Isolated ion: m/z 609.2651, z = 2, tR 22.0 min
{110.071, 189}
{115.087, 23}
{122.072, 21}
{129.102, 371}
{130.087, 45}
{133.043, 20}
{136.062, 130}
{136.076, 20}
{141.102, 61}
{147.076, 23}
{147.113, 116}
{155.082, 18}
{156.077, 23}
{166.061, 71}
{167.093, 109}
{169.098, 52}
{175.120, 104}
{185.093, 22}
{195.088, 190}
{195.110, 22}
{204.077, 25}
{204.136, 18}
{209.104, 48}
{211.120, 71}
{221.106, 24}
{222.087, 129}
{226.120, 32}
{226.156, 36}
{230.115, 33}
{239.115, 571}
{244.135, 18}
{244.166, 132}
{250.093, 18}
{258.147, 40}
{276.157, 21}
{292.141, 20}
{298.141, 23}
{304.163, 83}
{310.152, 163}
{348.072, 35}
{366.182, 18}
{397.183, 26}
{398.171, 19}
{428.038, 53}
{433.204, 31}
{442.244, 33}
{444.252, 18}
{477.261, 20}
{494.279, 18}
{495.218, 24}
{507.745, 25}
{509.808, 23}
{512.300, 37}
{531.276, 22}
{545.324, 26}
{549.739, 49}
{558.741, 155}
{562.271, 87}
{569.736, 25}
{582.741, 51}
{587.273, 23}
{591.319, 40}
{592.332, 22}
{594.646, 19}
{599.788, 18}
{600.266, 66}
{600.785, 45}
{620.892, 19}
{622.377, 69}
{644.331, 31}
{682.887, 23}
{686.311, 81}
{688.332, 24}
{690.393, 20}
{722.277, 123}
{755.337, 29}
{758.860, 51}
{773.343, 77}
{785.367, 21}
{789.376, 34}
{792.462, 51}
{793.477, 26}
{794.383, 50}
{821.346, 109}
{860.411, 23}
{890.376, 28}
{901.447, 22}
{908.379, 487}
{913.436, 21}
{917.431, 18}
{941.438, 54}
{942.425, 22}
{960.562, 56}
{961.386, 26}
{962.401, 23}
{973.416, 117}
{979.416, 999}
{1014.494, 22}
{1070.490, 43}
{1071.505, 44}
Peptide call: THASVC[+57.0215]EEER
Assignment confidence: 0.99
Mods: carbamidomethylation on C6
Elemental formula: C47H76N16O20S
Backbone bonds with an ion: 8 of 9
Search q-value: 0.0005
Measured neutral mass: 1216.516 Da
Stretches of unproven order: C6-E7
Fragment ions:
  110.071 imm H
  133.043 imm C(cam)
  175.120 y1
  209.104 internal HA
  211.120 a2
  221.106 b2-H2O
  239.115 b2
  258.147 internal ASV
  292.141 b3-H2O
  304.163 y2
  310.152 b3
  397.183 b4
  433.204 y3
  549.739 y9-H2O++
  558.741 y9++
  600.266 precursor-H2O++
  722.277 y5
  821.346 y6
  890.376 y7-H2O
  908.379 y7
  979.416 y8

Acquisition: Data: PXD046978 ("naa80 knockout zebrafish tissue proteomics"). Sample origin: Danio rerio. Tissue lysis in NP-40 buffer, reduction/alkylation, protein aggregation capture on magnetic beads, trypsin/LysC digestion, C18 desalting; nanoLC 50 cm C18, 195 min gradient, Orbitrap Exploris 480 DDA Top15 HCD. Sample details: material: gut; genotype: wild type. Peptides were generated by digestion with trypsin. The spectra come from Orbitrap Exploris 480, and fragmentation was by HCD.